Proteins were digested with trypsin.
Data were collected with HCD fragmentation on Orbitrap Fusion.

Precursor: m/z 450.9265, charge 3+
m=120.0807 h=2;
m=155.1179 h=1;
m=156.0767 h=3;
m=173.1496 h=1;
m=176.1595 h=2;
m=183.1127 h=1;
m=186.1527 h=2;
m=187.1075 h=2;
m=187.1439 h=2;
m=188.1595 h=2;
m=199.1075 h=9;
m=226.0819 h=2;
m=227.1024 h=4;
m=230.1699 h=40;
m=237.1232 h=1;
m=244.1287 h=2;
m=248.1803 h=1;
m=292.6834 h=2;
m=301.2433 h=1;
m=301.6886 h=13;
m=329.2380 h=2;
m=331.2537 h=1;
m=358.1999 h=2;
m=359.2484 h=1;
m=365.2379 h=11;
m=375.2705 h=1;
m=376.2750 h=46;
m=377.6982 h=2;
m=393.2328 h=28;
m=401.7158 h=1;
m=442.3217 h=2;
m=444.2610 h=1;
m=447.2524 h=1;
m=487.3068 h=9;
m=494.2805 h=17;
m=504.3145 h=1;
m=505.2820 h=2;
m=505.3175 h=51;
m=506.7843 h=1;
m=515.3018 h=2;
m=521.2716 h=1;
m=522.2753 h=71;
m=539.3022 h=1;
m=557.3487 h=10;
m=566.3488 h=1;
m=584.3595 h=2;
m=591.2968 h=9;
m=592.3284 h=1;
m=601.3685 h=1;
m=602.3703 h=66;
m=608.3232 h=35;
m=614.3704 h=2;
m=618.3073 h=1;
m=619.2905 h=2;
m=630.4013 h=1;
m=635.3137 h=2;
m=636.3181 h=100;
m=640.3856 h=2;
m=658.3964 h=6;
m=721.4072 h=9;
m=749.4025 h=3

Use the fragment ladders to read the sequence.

The 3+ precursor ion, m/z 450.9265, has neutral mass 1349.758 Da.

The y series goes from the C-terminus, and its starting value is water plus a proton (19.018):
y1 376.2750: +357.2572 = K(+229.16)
y2 505.3175: +129.0425 = E
y3 602.3703: +97.0528 = P
From the last y ion to the intact peptide (MH+): 748.39 = a stretch of undetermined residues

Here is the b series, read from the N-terminus and starting from a proton (1.007):
b1 393.2328: +392.2255 = Y with the terminal +229.16
b2 522.2753: +129.0425 = E
b3 636.3181: +114.0428 = N
b4 749.4025: +113.0844 = L/I
What remains between the final b ion and the whole peptide (MH+, less water)? 583.35 = a stretch of undetermined residues

It matches [TMT6plex]-YENIPEK[TMT6plex], which is 1349.760 Da by calculation. Note that the steps do not separate L from I.

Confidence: confident, 98%
Peaks accounted for:
  199.1075 int(PE-28)
  227.1024 int(PE)
  230.1699 whole tag
  292.6834 y3-18^2+
  301.6886 y3^2+
  359.2484 y1-17
  365.2379 a1
  376.2750 y1
  393.2328 b1
  487.3068 y2-18
  494.2805 a2
  505.3175 y2
  522.2753 b2
  584.3595 y3-18
  602.3703 y3
  608.3232 a3
  618.3073 b3-18
  619.2905 b3-17
  636.3181 b3
  721.4072 a4
  749.4025 b4